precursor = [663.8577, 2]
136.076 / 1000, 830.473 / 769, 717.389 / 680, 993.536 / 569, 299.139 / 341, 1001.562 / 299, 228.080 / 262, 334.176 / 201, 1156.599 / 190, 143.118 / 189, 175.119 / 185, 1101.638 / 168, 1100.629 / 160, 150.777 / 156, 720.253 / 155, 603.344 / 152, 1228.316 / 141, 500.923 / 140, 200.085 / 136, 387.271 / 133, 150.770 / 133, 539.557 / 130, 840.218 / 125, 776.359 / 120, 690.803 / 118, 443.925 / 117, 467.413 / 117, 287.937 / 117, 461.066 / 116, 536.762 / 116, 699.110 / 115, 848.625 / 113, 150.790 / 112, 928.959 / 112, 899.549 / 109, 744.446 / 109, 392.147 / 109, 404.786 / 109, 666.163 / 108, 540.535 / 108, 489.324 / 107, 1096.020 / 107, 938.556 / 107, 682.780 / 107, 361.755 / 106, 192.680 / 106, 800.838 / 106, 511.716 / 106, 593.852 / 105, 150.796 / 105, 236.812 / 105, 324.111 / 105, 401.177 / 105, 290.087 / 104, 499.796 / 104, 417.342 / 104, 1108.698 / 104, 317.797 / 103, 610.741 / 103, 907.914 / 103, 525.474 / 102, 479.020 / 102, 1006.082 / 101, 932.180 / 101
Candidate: GLYYLNTDVLR
How sure: 99%
Molecular formula: C61H95N15O18; Calculated mass: 1325.6980 Da; Precursor error: +2.2 ppm; Share of listed intensity explained: 38%; Bond coverage: 7 of 10; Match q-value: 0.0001; Stretches of unproven order: G1-L2, T7-D8, V9-L10
Peaks accounted for: y1 +R = 175.12; y3 +VL = 387.27; y5 +TD = 603.34; y6 +N = 717.39; y7 +L = 830.47; y8 +Y = 993.54; y9 +Y = 1156.60; b3 +GLY = 334.18; a2 = 143.12; imm. Y = 136.08

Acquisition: Organism(s): Chlamydomonas reinhardtii. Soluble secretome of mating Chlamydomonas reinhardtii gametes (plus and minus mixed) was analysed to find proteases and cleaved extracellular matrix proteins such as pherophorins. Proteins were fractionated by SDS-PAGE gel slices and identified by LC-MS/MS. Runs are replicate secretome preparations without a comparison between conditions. Recorded for this sample: material: soluble secretome of mating gametes; extract: SDS-PAGE gel slice, tryptic digest. Enzyme: trypsin. Analysis was carried out on Orbitrap Fusion.